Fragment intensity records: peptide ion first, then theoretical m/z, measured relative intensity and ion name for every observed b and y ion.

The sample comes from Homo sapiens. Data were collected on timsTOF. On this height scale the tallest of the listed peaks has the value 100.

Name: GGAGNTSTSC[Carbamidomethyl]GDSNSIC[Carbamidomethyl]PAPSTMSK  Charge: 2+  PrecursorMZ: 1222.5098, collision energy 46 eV
646.279 99 <b8>
650.318 59 <y6>
733.311 91 <b9>
818.408 54 <y8>
978.438 36 <y9>
1065.390 35 <b12>
1551.678 100 <y15>

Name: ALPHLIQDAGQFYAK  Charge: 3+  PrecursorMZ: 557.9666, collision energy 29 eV
218.150 23 <y2>
282.181 42 <b3>
357.184 52 <y6 2+>
381.213 67 <y3>
387.237 31 <b7 2+>
392.703 61 <y7 2+>
419.240 46 <b4>
444.751 46 <b8 2+>
480.269 39 <b9 2+>
528.282 16 <y4>
532.324 31 <b5>
645.408 46 <b6>
656.340 34 <y5>
695.859 33 <y12 2+>
713.362 48 <y6>
744.386 100 <y13 2+>
773.467 35 <b7>
784.399 15 <y7>
888.494 14 <b8>
899.426 26 <y8>
959.531 40 <b9>
1016.552 26 <b10>
1027.484 26 <y9>
1140.568 21 <y10>
1253.652 15 <y11>

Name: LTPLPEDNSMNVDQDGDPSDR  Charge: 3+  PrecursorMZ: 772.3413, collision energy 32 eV
237.619 33 <y4 2+>
312.192 17 <b3>
377.178 28 <y3>
425.276 100 <b4>
445.186 32 <y8 2+>
474.231 69 <y4>
502.699 66 <y9 2+>
522.329 28 <b5>
552.234 33 <y10 2+>
589.258 36 <y5>
609.255 34 <y11 2+>
646.279 100 <y6>
651.371 26 <b6>
674.775 37 <y12 2+>
718.291 49 <y13 2+>
761.306 69 <y7>
766.398 40 <b7>
880.441 15 <b8>
889.365 43 <y8>
897.348 51 <y16 2+>
945.874 46 <y17 2+>
967.473 39 <b9>
1002.416 27 <y18 2+>
1004.392 28 <y9>
1050.942 39 <y19 2+>
1098.514 20 <b10>
1103.460 33 <y10>
1212.557 21 <b11>
1217.503 26 <y11>
1311.625 31 <b12>
1426.652 19 <b13>

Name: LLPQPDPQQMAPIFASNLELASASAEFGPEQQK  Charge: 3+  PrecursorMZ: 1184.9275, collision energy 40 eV
275.171 100 <y2>
452.287 68 <b4>
629.325 57 <y5>
664.366 33 <b6>
686.347 44 <y6>
833.415 81 <y7>
889.478 31 <b8>
962.458 35 <y8>
1033.495 49 <y9>
1120.527 19 <y10>
1167.584 17 <y22 2+>
1191.564 39 <y11>
1219.614 20 <b11>
1278.596 19 <y12>

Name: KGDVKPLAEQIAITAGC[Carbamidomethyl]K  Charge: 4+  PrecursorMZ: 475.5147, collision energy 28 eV
218.105 10 <y4 2+>
301.151 8 <b3>
307.143 8 <y2>
364.165 29 <y3>
369.729 12 <b7 2+>
400.219 5 <b4>
405.248 5 <b8 2+>
435.202 44 <y4>
469.769 22 <b9 2+>
528.314 11 <b5>
533.798 49 <b10 2+>
536.250 100 <y5>
590.340 15 <b11 2+>
625.859 11 <b12 2+>
649.334 64 <y6>
682.401 6 <b13 2+>
720.371 6 <y7>
738.451 4 <b7>
809.488 5 <b8>
833.455 7 <y8>
938.531 3 <b9>
1066.589 9 <b10>

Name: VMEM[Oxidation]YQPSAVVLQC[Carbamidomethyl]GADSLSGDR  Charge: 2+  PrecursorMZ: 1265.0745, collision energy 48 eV
434.199 90 <y4>
507.194 82 <b4>
547.283 94 <y5>
670.258 73 <b5>
749.342 87 <y7>
798.316 58 <b6>
820.380 59 <y8>
877.401 96 <y9>
895.369 42 <b7>
982.401 100 <b8>
1037.432 28 <y10>
1152.506 61 <b10>
1165.490 88 <y11>
1251.575 53 <b11>
1278.574 42 <y12>
1364.659 46 <b12>
1377.643 53 <y13>
1476.711 24 <y14>

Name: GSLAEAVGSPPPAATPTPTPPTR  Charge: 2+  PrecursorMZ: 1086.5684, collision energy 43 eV
258.145 48 <b3>
470.272 56 <y4>
529.262 51 <b6>
571.320 44 <y5>
628.330 65 <b7>
685.352 43 <b8>
772.384 45 <b9>
866.473 44 <y8>
869.436 38 <b10>
967.521 17 <y9>
1038.558 16 <y10>
1063.542 42 <b12>
1205.616 100 <b14>
1206.648 20 <y12>
1400.753 28 <y14>
1544.807 36 <y16>

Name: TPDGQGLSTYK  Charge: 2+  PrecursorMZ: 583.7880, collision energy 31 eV
314.135 29 <b3>
371.156 100 <b4>
411.224 68 <y3>
498.256 69 <y4>
499.215 83 <b5>
556.236 18 <b6>
611.340 87 <y5>
668.361 31 <y6>
669.320 27 <b7>
756.352 52 <b8>
796.420 24 <y7>
853.441 85 <y8>
857.400 27 <b9>
968.468 48 <y9>
1065.521 66 <y10>

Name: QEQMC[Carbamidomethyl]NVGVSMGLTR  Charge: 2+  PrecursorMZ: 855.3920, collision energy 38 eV
258.108 32 <b2>
276.167 53 <y2>
386.167 100 <b3>
446.272 12 <y4>
517.208 11 <b4>
577.313 42 <y5>
664.345 69 <y6>
677.238 26 <b5>
763.413 24 <y7>
791.281 18 <b6>
820.435 82 <y8>
890.349 19 <b7>
919.503 17 <y9>
947.371 20 <b8>
1033.546 44 <y10>
1046.439 18 <b9>
1133.471 18 <b10>
1193.577 32 <y11>
1324.617 28 <y12>
1434.617 17 <b13>
1535.665 11 <b14>